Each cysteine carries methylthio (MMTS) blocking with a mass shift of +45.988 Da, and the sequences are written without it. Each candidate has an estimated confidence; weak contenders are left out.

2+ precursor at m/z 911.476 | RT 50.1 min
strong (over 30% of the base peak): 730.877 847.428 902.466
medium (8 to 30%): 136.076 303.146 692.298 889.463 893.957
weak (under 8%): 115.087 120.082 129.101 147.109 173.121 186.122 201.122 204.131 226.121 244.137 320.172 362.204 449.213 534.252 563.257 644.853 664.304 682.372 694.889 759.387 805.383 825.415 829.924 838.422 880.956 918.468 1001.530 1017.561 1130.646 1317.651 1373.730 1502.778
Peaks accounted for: 129.101 [y1-H2O+], 136.076 [immonium Y], 186.122 [y2-H2O+], 204.131 [y2+], 303.146 [b2-NH3+], 320.172 [b2+], 362.204 [y4+], 449.213 [b3+], 534.252 [y6+], 563.257 [b4+], 644.853 [b10++], 664.304 [a5+], 692.298 [b5+], 730.877 [b12++], 759.387 [b13++], 805.383 [b6+], 838.422 [b15++], 902.466 [p-H2O++], 918.468 [b7+], 1017.561 [y10+], 1130.646 [y11+], 1373.730 [y13+], 1502.778 [y14+]
Best candidate: YRENELLTLRGDGTGK
Confidence: 99%
Mods: none | Explained intensity: 58% | Bonds covered: 11 of 15 | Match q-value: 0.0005

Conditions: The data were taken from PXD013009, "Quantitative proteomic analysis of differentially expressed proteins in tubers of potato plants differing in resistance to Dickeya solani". Taxonomy: Solanum tuberosum. Sample conditions: material: tuber tissue. Proteolysis was carried out with trypsin. Spectra from Q Exactive.